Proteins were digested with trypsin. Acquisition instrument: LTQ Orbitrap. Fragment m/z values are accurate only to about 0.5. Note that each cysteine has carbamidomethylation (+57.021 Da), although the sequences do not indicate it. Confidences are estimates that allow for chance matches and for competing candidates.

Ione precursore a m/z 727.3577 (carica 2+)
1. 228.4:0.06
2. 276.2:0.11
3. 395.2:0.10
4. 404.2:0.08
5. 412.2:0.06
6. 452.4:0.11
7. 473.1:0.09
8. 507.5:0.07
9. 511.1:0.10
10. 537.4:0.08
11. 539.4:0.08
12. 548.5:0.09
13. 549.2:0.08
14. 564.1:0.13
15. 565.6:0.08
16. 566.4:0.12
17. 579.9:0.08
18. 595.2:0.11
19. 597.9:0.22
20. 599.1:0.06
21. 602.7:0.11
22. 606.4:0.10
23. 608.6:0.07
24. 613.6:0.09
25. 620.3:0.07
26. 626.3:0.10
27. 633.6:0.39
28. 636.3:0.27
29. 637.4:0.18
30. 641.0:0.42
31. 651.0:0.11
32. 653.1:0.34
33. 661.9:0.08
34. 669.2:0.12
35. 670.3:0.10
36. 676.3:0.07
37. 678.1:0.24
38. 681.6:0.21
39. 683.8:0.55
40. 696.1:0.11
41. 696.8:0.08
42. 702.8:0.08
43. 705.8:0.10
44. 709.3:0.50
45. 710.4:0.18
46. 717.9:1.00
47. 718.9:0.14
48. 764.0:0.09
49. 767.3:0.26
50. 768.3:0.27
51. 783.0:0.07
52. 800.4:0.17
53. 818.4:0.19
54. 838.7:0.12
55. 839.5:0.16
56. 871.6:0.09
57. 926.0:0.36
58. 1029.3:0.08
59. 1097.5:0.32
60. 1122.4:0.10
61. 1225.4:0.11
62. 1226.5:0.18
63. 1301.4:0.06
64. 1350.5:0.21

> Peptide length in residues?
14 residues.

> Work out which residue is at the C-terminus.
K, lysine.

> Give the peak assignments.
y3 +IEK[Label:13C(6)] 395.2; y4 +G 452.4; y5 +N 566.4; y7 +MA 768.3; y8 +A 839.5; y9 +S 926.0; y11 +GN 1097.5; y12 +E 1226.5; b13 1301.4; y6-NH3 620.3; y13-H2O++ 661.9; b5-NH3 511.1; b7-NH3 669.2; b8-NH3 800.4; prec-H2O++ 717.9

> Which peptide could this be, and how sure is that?
LNEGNSAMANGIEK[Label:13C(6)] [0.98]

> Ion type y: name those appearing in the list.
y3, y4, y5, y7, y8, y9, y11 and y12.